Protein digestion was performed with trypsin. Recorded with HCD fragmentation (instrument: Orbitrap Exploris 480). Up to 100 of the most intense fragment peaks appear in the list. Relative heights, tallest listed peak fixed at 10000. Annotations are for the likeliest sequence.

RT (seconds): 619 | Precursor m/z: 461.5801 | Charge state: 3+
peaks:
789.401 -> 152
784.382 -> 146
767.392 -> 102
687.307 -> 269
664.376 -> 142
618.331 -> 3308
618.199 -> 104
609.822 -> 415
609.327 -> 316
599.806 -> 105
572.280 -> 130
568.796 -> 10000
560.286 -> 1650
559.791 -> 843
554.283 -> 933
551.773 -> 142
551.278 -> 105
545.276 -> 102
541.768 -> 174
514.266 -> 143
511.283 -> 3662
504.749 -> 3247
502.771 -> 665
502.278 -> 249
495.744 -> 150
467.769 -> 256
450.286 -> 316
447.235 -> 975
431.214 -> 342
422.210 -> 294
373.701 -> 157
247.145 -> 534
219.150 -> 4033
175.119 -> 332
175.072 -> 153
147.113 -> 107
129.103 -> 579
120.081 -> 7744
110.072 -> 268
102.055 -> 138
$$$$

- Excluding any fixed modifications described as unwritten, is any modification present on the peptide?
  No, there is none to report.

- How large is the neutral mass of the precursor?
  Subtract 1.00728 from the m/z and multiply the result by 3: 1381.718 Da.

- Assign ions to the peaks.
  m/z 147.113: y(1) +K
m/z 450.286: y(3) +RF
m/z 664.376: y(5) +VD
m/z 467.769: y(8)^2 +GGR
m/z 511.283: y(9)^2 +S
m/z 568.796: y(10)^2 +D
m/z 618.331: y(11)^2 +V
m/z 247.145: b(2) +FV
m/z 545.276: b(10)^2
m/z 129.103: y(1)-H2O
m/z 502.278: y(9)-H2O^2
m/z 502.771: y(9)-NH3^2
m/z 559.791: y(10)-H2O^2
m/z 560.286: y(10)-NH3^2
m/z 609.327: y(11)-H2O^2
m/z 609.822: y(11)-NH3^2
m/z 219.150: a(2)
m/z 120.081: imm. F

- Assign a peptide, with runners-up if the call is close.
  FVDSGGRVDRFK (prob. 99%)

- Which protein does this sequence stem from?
  Large ribosomal subunit protein bL31 (rpmE, A0A8S0W1R1), residues 49 to 60.

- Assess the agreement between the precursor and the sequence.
  Theory gives m/z 461.5774; the error is then +5.9 ppm.